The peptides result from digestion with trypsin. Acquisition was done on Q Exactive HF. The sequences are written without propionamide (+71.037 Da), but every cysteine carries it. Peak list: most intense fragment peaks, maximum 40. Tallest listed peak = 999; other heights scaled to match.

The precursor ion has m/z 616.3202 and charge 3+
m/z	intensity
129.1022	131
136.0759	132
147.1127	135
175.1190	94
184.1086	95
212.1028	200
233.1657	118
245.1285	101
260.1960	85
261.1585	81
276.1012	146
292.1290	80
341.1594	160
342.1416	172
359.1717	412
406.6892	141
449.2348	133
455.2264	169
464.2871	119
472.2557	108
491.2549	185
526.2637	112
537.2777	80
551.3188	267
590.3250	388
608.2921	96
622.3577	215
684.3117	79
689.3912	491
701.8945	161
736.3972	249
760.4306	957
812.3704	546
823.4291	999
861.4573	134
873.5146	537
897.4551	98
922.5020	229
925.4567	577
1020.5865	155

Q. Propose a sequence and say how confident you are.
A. {"GAM(ox)LTHANIVSNASGFLK": "secure"}

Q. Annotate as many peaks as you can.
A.
y8	823.4291
b9	925.4567
b8	812.3704
y5	551.3188
y7	736.3972
y9	922.5020
y6	622.3577
b3	276.1012
b8^2	406.6892
y1	147.1127
b9-CH4SO	861.4573
y1-H2O	129.1022
y4	464.2871
a9	897.4551
y2	260.1960
internal-SGF	292.1290
Probable second peptide in the scan: NPFLAVVTTNR, charge 2, m/z 616.34; its peaks: y1 175.1190, b2 212.1028, b3 359.1717, b4 472.2557, y4 491.2549, y5 590.3250, y6 689.3912, y7 760.4306, y8 873.5146, y9 1020.5865